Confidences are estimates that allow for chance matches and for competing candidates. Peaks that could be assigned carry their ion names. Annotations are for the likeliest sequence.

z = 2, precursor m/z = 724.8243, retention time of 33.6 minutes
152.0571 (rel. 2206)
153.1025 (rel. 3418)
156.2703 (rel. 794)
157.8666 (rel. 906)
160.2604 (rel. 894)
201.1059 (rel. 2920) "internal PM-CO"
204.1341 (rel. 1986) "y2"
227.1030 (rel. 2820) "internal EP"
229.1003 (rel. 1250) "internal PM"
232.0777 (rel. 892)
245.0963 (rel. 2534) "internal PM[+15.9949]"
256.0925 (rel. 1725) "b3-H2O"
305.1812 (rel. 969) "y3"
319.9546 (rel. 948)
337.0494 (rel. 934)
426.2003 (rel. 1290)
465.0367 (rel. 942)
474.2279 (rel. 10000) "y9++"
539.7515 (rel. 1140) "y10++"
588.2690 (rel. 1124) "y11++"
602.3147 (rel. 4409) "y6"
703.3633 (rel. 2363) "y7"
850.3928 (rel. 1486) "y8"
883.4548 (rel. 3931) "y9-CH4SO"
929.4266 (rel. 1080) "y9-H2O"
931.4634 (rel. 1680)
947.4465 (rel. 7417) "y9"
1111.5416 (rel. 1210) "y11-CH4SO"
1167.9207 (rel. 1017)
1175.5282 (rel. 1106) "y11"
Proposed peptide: GSEPMPM[+15.9949]TPAETGK (99%)
Modifications: oxidation on M7
Chemical formula: C59H97N15O23S2
Theoretical neutral mass: 1447.6323 Da
Precursor error: +1.2 ppm
Bond coverage: 8 of 13
Taxon: Cupriavidus metallidurans
Measured neutral mass: 1447.634 Da
Stretches of unproven order: G1-E3, P9-E11, G13-K14

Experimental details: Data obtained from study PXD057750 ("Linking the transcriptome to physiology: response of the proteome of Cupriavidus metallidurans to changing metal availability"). Species: Cupriavidus metallidurans CH34. Sample conditions: medium: Tris-buffered mineral salt medium with sodium gluconate. The protease used was trypsin. Fragmentation was carried out by HCD, with Orbitrap Exploris 480 as the instrument.